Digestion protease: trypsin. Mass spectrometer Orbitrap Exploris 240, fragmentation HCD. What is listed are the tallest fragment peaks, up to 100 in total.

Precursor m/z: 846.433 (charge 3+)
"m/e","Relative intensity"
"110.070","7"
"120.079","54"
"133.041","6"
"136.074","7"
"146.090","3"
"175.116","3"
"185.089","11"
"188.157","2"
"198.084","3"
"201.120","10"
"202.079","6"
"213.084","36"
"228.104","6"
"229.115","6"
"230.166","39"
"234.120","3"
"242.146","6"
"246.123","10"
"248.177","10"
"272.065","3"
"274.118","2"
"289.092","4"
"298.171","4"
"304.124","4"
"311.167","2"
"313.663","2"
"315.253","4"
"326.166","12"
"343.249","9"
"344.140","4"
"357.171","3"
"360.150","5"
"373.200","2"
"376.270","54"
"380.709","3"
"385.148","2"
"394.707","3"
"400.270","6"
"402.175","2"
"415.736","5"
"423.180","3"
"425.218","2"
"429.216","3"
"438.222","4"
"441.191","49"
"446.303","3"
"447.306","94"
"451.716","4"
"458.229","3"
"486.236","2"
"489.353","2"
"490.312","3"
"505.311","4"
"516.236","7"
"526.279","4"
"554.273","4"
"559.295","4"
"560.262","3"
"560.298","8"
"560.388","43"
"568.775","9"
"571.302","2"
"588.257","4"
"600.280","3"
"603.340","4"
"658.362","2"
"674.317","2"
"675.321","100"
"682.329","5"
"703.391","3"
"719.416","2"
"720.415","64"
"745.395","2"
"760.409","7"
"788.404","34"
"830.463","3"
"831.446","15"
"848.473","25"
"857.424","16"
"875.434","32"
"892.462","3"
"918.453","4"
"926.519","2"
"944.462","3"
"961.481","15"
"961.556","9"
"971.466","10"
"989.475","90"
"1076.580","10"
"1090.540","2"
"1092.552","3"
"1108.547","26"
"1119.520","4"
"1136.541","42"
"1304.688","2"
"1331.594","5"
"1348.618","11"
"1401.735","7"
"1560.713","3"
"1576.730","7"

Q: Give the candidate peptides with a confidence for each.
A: [+229.1629]-LGC[+57.0215]DISNFPDLDLQC[+57.0215]IAK[+229.1629]
Certainty: 99%

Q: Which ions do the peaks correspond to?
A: [(376.27, "y1"), (447.31, "y2"), (560.39, "y3"), (720.42, "y4"), (848.47, "y5"), (961.56, "y6"), (1076.58, "y7"), (1304.69, "y9"), (1401.74, "y10"), (343.25, "b1"), (400.27, "b2"), (560.30, "b3"), (675.32, "b4"), (788.40, "b5"), (875.43, "b6"), (989.48, "b7"), (1136.54, "b8"), (1348.62, "b10"), (1576.73, "b12"), (703.39, "y4-NH3"), (831.45, "y5-NH3"), (857.42, "b6-H2O"), (971.47, "b7-H2O"), (1119.52, "b8-NH3"), (1331.59, "b10-NH3"), (315.25, "a1"), (760.41, "a5"), (961.48, "a7"), (1108.55, "a8"), (185.09, "internal-PD-CO"), (201.12, "internal-IS"), (202.08, "internal-SN"), (213.08, "internal-PD"), (229.12, "internal-DI"), (242.15, "internal-LQ"), (246.12, "internal-C[+57.0215]I-CO"), (274.12, "internal-C[+57.0215]I"), (289.09, "internal-QC[+57.0215]"), (326.17, "internal-PDL"), (344.14, "internal-DLD"), (357.17, "internal-DLQ"), (360.15, "internal-FPD"), (402.18, "internal-LQC[+57.0215]"), (441.19, "internal-PDLD"), (554.27, "internal-PDLDL"), (682.33, "internal-PDLDLQ"), (120.08, "imm F"), (133.04, "imm C(cam)"), (230.17, "whole tag")]